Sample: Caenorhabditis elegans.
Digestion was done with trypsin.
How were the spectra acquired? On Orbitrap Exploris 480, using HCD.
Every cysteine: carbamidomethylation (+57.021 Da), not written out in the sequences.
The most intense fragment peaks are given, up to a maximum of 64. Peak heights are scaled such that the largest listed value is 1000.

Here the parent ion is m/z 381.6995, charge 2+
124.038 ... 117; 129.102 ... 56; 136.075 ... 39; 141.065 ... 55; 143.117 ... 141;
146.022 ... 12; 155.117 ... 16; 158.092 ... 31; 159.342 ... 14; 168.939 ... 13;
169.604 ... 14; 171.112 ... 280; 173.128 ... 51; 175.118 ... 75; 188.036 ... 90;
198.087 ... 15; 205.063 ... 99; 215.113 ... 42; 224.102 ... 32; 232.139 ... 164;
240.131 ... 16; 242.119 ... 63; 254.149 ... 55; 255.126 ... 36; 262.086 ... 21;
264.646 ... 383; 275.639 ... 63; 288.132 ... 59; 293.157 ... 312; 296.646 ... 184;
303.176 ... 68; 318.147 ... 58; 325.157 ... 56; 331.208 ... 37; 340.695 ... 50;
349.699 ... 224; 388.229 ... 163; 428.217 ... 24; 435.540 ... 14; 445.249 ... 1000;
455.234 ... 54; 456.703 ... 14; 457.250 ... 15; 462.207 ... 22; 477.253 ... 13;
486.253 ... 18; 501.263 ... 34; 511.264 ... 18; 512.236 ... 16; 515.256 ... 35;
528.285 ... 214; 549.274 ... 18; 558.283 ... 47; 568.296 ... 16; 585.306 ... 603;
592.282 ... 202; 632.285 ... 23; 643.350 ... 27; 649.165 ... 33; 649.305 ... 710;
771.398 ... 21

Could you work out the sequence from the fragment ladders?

In neutral form, the 2+ precursor at m/z 381.6995 has a mass of 761.384 Da.

y ions read from the C-terminal end; the starting point is water plus a proton (19.018):
y1 175.118: +156.100 = R
y2 232.139: +57.021 = G
y3 331.208: +99.069 = V
y4 388.229: +57.021 = G
y5 445.249: +57.020 = G
y6 592.282: +147.033 = M(+15.99)
y7 649.305: +57.023 = G
From: last y ion; to: whole peptide (MH+); difference: 113.09 = L/I

From a start of one proton (1.007), the b ions read from the N-terminal end:
b2 171.112: +170.105 = a mass that would fit A + V, or G + L/I
b3 318.147: +147.035 = M(+15.99)

The peptide in the match is LGM(+15.99)GGVGR, at 761.385 Da by calculation. These steps cannot tell L from I.

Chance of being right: 0.99
Labelled peaks: a_2 = 143.117 | y_1-17 = 158.092 | b_2 = 171.112 | y_1 = 175.118 | int. GM(+15.99) = 205.063 | y_2-17 = 215.113 | y_2 = 232.139 | b_3-64 = 254.149 | int. GM(+15.99)G = 262.086 | y_6-64^2 = 264.646 | y_6-17^2 = 288.132 | y_7-64^2 = 293.157 | y_6^2 = 296.646 | b_3 = 318.147 | y_7^2 = 325.157 | y_3 = 331.208 | prec-64^2 = 349.699 | y_4 = 388.229 | y_5-17 = 428.217 | y_5 = 445.249 | y_6-64 = 528.285 | y_7-64 = 585.306 | y_6 = 592.282 | y_7-17 = 632.285 | y_7 = 649.305